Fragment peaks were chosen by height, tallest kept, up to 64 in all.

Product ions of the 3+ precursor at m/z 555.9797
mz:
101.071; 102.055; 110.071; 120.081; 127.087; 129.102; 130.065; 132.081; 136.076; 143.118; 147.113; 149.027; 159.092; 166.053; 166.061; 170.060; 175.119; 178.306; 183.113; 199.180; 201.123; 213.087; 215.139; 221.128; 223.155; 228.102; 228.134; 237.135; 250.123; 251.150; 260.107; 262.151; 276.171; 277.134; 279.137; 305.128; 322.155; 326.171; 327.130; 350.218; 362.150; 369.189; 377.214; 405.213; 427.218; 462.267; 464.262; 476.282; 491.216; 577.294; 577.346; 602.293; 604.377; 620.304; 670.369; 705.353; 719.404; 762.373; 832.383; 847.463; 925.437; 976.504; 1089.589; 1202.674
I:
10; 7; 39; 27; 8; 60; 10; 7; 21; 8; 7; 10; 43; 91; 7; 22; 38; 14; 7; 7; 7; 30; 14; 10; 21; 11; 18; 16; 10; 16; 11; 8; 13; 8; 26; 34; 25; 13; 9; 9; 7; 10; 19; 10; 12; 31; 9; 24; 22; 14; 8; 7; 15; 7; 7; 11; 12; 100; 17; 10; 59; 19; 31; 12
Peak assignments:
mz,ion
175.119,y1
377.214,y3
476.282,y4
604.377,y5
719.404,y6
847.463,y7
976.504,y8
1089.589,y9
1202.674,y10
670.369,y11²⁺
228.134,b3
464.262,b5
577.346,b6
101.071,a2
350.218,internal VHI
102.055,imm E
110.071,imm H
Likeliest peptide: GAVVHIIEQDKVTTR, 0.99
Elemental formula: C72H124N22O23
Calculated mass: 1664.9210 Da
Matched intensity: 23%
Bond coverage: 11 of 14
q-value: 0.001

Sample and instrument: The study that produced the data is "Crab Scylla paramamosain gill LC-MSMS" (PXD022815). The sample analysed here came from Scylla paramamosain. Enzyme: trypsin. How were the spectra acquired? On Orbitrap Fusion Lumos, using HCD.